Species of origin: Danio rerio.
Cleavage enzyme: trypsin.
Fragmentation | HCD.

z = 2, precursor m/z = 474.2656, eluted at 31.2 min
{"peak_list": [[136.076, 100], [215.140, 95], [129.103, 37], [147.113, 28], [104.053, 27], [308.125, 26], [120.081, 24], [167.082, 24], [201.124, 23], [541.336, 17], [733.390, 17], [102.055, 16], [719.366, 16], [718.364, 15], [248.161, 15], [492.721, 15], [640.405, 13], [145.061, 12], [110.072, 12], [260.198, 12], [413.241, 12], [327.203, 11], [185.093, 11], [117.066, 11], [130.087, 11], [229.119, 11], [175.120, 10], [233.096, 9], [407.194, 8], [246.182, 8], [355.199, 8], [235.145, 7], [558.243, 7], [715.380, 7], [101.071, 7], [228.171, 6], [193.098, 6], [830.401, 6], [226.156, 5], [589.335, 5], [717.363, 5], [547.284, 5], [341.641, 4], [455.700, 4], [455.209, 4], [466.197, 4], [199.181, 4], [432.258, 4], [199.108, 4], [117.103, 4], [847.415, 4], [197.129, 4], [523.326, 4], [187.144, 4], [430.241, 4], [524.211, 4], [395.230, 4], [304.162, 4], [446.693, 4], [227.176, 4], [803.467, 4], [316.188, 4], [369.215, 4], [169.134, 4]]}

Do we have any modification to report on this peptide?
No.

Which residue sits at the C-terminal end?
That is valine (V).

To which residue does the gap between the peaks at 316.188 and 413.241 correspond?
The separation is 97.053, consistent with proline (P) at residue mass 97.053.

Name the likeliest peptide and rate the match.
SGYVKPTPV [99%]

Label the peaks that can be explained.
y2 215.140, y3 316.188, y4 413.241, y5 541.336, y6 640.405, y7 803.467, b2 145.061, b3 308.125, b4 407.194, b7 733.390, y2-H2O 197.129, y4-H2O 395.230, y5-H2O 523.326, b7-H2O 715.380, a2 117.066, int(PT) 199.108, int(KP) 226.156, int(VK) 228.171, int(KPT) 327.203, Y immonium 136.076

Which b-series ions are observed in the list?
b2, b3, b4 and b7.

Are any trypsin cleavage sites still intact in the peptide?
No missed cleavages.

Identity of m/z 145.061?
m/z: 145.061 | Ion: b2 | Description: the first 2 residues (SG), charge 1+